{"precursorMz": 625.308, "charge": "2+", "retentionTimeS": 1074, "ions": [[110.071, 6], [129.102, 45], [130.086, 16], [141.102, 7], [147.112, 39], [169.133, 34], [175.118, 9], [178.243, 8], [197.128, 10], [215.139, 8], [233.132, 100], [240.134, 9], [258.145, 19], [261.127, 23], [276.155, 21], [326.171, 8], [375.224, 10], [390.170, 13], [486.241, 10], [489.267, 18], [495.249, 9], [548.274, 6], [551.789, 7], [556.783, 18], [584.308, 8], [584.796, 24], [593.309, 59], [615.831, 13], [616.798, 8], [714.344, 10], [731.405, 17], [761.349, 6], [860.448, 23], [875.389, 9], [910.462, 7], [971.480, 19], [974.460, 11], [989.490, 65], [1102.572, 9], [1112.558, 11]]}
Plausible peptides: {"M[Oxidation]IEENKNVEK": 0.99}
Mods: oxidation on M1; Elemental formula: C51H88N14O20S; Theoretical neutral mass: 1248.6020 Da; Matched intensity: 77%; Bond coverage: 8 of 9; Precursor neutral mass: 1248.601 Da; Residues whose order the peaks leave open: N5-K6
Fragment matches: 129.10 y1-18; 130.09 y1-17; 147.11 y1; 197.13 b2-64; 233.13 a2; 258.15 y2-18; 261.13 b2; 276.16 y2; 326.17 b3-64; 375.22 y3; 390.17 b3; 486.24 y8-18(2+); 489.27 y4; 495.25 y8(2+); 551.79 y9(2+); 593.31 p-64(2+); 616.80 p-17(2+); 731.41 y6; 761.35 b6; 860.45 y7; 875.39 b7; 910.46 b8-64; 971.48 y8-18; 974.46 b8; 989.49 y8; 1102.57 y9

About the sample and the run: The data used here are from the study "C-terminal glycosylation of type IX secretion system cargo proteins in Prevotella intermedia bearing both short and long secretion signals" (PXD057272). This sample is of Prevotella intermedia ATCC 25611 = DSM 20706 origin. Experimental condition: strain: ATCC 25611; medium: brain-heart infusion and tryptic soy broth with hemin, vitamin K and cysteine; time: 24 h growth. enzyme=trypsin. The experiment used Orbitrap Fusion Lumos as its mass spectrometer.